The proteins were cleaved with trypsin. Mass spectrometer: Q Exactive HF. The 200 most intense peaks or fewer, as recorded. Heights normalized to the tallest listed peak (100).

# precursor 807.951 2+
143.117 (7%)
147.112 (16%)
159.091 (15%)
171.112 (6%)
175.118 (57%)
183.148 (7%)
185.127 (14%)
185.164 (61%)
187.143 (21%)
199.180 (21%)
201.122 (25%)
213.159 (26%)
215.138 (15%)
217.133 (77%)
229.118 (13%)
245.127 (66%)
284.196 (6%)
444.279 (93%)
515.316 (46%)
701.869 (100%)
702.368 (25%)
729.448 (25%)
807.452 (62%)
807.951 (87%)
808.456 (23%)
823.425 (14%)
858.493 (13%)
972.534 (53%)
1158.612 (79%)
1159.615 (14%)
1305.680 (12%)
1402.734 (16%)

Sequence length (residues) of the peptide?
It contains 14 residues.

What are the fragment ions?
147.112 → y1
159.091 → Imm-W
185.127 → internal IA
185.164 → a2
187.143 → internal TI-CO
201.122 → internal SI
213.159 → b2
215.138 → internal TI
217.133 → internal PF-CO
245.127 → internal PF
444.279 → y4
515.316 → y5
701.869 → y12++
702.368 → y12++ iso1
729.448 → y7
807.951 → precursor++
808.456 → precursor++ iso1
858.493 → y8
972.534 → y9
1158.612 → y10
1159.615 → y10 iso1
1305.680 → y11
1402.734 → y12

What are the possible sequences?
VLPFWNETIAPSIK [99%]

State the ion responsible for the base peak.
Peak at m/z 701.869, assigned y12++: the last 12 residues (PFWNETIAPSIK), charge 2+.

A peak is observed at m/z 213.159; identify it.
Ion b2 is the peak at m/z 213.159: the first 2 residues (VL), charge 1+.

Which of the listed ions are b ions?
b2.